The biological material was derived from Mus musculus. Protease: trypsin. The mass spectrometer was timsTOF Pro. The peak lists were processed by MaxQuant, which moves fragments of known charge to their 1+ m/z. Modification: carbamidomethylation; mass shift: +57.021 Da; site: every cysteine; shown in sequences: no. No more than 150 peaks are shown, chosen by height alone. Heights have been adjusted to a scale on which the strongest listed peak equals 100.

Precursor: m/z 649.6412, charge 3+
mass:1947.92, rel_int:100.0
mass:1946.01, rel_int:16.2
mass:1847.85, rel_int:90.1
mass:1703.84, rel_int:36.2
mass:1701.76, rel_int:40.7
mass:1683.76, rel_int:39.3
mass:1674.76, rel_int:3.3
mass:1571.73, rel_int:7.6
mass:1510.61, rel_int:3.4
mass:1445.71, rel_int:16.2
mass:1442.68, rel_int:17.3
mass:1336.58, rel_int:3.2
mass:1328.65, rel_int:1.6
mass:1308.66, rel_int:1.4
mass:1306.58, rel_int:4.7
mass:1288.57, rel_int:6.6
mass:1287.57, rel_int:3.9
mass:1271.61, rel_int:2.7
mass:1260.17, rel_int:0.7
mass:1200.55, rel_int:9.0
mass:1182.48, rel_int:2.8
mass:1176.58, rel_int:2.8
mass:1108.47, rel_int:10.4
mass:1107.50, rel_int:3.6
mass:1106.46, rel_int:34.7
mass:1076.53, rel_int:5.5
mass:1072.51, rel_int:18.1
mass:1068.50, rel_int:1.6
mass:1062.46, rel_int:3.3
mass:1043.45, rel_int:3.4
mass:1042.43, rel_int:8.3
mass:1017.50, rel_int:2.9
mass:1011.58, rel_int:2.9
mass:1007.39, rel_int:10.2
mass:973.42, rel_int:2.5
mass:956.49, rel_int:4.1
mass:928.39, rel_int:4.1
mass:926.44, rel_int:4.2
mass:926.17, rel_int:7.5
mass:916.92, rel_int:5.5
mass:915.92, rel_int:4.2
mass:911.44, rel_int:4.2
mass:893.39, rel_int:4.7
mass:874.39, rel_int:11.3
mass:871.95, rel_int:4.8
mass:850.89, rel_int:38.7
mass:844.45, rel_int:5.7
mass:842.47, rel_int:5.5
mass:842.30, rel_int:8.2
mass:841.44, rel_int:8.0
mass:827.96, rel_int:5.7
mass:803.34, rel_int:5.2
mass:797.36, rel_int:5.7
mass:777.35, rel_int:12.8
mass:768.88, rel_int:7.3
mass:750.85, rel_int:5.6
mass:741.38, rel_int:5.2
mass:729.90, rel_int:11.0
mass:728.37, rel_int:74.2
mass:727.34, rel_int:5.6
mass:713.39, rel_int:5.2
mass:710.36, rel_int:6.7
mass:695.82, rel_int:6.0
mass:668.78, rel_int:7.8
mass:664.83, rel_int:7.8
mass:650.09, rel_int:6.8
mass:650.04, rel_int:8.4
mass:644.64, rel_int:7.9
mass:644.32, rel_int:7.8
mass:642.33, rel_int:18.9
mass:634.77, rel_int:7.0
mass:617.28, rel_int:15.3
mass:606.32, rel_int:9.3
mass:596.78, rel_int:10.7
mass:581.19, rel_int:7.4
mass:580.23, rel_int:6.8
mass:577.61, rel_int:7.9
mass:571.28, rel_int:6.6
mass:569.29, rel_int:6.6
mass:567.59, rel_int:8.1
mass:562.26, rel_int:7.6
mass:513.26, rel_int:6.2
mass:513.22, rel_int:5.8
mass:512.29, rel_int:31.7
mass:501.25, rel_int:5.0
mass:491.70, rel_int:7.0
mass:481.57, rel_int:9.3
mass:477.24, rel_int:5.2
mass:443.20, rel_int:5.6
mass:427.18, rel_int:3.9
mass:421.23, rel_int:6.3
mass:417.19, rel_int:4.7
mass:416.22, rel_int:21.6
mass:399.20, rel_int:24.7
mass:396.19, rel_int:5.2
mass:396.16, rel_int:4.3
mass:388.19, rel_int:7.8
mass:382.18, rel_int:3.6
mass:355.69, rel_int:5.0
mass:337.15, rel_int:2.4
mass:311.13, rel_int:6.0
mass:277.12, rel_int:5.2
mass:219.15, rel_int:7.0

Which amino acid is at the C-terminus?
R = arginine.

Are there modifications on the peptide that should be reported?
Nope.

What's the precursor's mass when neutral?
M = (m/z − 1.00728) × 3 = 1945.902 Da.

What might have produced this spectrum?
VFEENKEDDLSELSHR
Probability correct: 99%

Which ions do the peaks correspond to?
a2 (219.15), y6-H2O²⁺ (355.69), y3-NH3 (382.18), y3 (399.20), internal SELS (417.19), y7²⁺ (421.23), y4 (512.29), y14³⁺ (567.59), y11²⁺ (664.83), y6-H2O (710.36), y6 (728.37), y13-H2O²⁺ (777.35), y7 (841.44), y14²⁺ (850.89), y15-NH3²⁺ (915.92), y8 (956.49), b8-H2O (973.42), b9 (1106.46), y10 (1200.55), b11-H2O (1288.57), b11 (1306.58), y11 (1328.65), y12 (1442.68), y13 (1571.73), y14-NH3 (1683.76), y15 (1847.85)